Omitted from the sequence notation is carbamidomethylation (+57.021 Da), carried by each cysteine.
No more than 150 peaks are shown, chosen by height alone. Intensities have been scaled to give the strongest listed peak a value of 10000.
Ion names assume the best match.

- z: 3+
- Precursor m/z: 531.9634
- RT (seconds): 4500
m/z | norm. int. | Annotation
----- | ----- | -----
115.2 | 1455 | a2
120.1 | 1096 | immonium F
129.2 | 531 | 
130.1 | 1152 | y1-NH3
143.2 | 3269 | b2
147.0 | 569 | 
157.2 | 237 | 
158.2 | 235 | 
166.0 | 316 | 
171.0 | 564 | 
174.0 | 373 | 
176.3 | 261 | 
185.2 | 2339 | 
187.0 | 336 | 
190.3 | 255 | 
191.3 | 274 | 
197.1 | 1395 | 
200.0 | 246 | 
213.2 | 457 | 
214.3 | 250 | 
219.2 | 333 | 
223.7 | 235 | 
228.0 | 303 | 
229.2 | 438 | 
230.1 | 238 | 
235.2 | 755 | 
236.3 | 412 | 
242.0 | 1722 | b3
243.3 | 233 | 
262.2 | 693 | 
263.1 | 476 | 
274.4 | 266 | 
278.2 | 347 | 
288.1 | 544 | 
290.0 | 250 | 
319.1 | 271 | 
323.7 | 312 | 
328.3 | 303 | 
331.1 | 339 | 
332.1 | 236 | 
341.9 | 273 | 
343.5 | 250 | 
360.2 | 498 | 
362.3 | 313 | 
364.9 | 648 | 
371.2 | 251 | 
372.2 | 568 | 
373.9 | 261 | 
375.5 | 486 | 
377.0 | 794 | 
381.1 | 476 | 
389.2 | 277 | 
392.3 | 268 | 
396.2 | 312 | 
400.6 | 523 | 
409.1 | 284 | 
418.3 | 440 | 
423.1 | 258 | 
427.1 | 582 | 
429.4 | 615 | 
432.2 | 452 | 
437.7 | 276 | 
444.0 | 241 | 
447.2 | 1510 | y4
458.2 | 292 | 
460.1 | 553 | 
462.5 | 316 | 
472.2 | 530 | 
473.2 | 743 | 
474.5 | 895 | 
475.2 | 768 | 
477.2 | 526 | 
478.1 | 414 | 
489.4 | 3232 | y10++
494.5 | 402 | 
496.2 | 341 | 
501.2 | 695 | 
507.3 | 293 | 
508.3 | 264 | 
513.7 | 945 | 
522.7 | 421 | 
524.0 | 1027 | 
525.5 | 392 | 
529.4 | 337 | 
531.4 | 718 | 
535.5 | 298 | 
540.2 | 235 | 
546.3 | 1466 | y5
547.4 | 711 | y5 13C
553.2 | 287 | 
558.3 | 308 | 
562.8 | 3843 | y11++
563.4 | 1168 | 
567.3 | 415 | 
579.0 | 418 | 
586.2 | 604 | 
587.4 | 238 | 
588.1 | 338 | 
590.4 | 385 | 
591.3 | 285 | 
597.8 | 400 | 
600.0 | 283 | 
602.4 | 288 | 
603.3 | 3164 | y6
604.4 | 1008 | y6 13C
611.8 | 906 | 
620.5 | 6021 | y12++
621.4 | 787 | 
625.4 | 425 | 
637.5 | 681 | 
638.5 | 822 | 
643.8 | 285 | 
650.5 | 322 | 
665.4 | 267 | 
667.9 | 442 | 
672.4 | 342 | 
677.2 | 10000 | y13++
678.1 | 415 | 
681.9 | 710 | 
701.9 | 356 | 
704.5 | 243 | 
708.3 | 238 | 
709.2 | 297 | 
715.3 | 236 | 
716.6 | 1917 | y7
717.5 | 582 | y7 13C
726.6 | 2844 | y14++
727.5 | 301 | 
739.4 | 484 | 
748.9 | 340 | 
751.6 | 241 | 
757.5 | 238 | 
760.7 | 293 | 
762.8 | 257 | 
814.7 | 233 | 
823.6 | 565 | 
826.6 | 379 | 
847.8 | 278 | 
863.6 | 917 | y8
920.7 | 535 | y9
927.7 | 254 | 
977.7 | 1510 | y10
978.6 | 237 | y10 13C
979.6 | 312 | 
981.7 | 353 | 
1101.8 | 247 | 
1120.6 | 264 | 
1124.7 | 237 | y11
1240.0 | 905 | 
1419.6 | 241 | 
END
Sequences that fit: {"AAVIDFGGFLGVGSRK": "almost certain"}
Backbone bonds with an ion: 11 of 15
Precursor neutral mass: 1592.868 Da
Stretches of unproven order: G13-K16

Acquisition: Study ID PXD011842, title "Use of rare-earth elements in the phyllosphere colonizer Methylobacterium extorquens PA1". Source species: Methylorubrum extorquens PA1. Sample conditions: strain: PA1; material: bacterial cells. Digested with trypsin. Measured on Orbitrap Fusion (HCD). Expect fragment mass errors of up to 0.5 m/z.